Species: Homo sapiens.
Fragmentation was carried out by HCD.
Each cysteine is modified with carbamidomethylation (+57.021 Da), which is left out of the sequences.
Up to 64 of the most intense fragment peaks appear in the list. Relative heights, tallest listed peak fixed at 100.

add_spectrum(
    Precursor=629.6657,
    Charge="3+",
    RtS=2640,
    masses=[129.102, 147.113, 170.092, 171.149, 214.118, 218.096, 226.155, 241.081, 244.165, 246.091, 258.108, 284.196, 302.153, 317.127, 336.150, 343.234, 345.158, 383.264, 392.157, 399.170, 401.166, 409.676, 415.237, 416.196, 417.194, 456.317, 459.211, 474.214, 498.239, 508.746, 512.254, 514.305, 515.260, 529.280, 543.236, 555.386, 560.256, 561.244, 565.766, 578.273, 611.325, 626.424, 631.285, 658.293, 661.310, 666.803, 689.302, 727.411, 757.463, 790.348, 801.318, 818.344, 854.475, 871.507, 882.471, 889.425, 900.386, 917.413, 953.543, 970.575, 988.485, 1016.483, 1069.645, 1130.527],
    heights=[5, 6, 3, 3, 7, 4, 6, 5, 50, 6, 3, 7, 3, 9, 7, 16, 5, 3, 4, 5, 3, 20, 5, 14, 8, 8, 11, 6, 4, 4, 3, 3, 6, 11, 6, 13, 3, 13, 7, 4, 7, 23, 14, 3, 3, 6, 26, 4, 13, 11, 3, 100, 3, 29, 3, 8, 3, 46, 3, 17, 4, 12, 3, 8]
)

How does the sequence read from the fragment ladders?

The 3+ precursor ion, m/z 629.6657, has neutral mass 1885.975 Da.

y ions, from the C-terminus, starting at water plus a proton (19.018):
y1 147.113: +128.095 = K
y2 244.165: +97.052 = P
y3 343.234: +99.069 = V
y4 456.317: +113.083 = L/I
y5 555.386: +99.069 = V
y6 626.424: +71.038 = A
y7 757.463: +131.039 = M
y8 871.507: +114.044 = N
y9 970.575: +99.068 = V
y10 1069.645: +99.070 = V
Between the last y ion and the whole peptide (MH+): 817.34 = unidentified residues

b ions in order from the N-terminus, measured from a proton (1.007):
b? 417.194: +416.187 = unidentified residues
b? 474.214: +57.020 = G
b? 561.244: +87.030 = S
b? 689.302: +128.058 = Q
b? 818.344: +129.042 = E
b? 917.413: +99.069 = V
b? 1016.483: +99.070 = V
b? 1130.527: +114.044 = N

Sequence with mass gaps: <gap 416.187>GSQEVVNMAVLVPK. Leu and Ile weigh the same, so both are written L.

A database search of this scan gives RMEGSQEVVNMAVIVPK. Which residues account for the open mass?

416.187 = RME (calculated 416.184)
Calculated mass 1885.975 Da; observed 1885.975 Da.

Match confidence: very strong, 99%
Labelled peaks: [(147.113, "y1"), (244.165, "y2"), (343.234, "y3"), (456.317, "y4"), (555.386, "y5"), (626.424, "y6"), (757.463, "y7"), (871.507, "y8"), (970.575, "y9"), (1069.645, "y10"), (417.194, "b3"), (474.214, "b4"), (561.244, "b5"), (689.302, "b6"), (345.158, "b6²⁺"), (818.344, "b7"), (409.676, "b7²⁺"), (917.413, "b8"), (459.211, "b8²⁺"), (1016.483, "b9"), (508.746, "b9²⁺"), (1130.527, "b10"), (565.766, "b10²⁺"), (631.285, "b11²⁺"), (666.803, "b12²⁺"), (129.102, "y1-H2O"), (226.155, "y2-H2O"), (854.475, "y8-NH3"), (953.543, "y9-NH3"), (543.236, "b5-H2O"), (336.150, "b6-H2O²⁺"), (801.318, "b7-NH3"), (401.166, "b7-NH3²⁺"), (900.386, "b8-NH3"), (658.293, "b12-NH3²⁺"), (661.310, "a6"), (790.348, "a7"), (889.425, "a8"), (988.485, "a9"), (214.118, "internal-VN"), (218.096, "internal-NM-CO"), (246.091, "internal-NM"), (258.108, "internal-QE"), (284.196, "internal-AVI"), (302.153, "internal-MAV"), (317.127, "internal-NMA"), (383.264, "internal-AVIV"), (415.237, "internal-MAVI"), (416.196, "internal-VNMA")]